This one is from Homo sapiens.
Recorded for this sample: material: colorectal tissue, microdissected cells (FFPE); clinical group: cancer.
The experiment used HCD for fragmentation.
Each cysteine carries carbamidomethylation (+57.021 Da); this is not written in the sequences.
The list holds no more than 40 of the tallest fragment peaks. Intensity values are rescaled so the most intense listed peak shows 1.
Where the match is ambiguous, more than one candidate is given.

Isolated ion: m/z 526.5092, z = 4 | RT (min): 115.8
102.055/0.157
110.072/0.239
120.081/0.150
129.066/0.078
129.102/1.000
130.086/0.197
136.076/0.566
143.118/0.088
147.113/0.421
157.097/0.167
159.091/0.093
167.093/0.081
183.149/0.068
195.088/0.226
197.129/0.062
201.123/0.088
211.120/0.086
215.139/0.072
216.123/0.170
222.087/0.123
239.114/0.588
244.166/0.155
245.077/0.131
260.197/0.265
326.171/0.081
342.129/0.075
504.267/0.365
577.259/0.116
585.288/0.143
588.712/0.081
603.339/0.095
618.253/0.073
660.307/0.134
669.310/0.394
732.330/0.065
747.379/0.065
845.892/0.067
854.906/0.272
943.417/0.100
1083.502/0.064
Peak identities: {"imm(E)": 102.06, "imm(H)": 110.07, "a2": 129.10, "y1-NH3": 130.09, "imm(Y)": 136.08, "y1": 147.11, "b2": 157.10, "int VT": 201.12, "int TH-CO": 211.12, "int TH": 239.11, "int DE": 245.08, "y2": 260.20, "int PID": 326.17, "y4": 504.27, "y5": 603.34, "b12-H2O++": 660.31, "b12++": 669.31, "y14++": 854.91}
Matches:
#1 GVTHPIDYHTTDYVDEIK (prob. 90%)
Formula: C94H139N23O32
Error: +5.7 ppm
Matched intensity: 70%
Species: Homo sapiens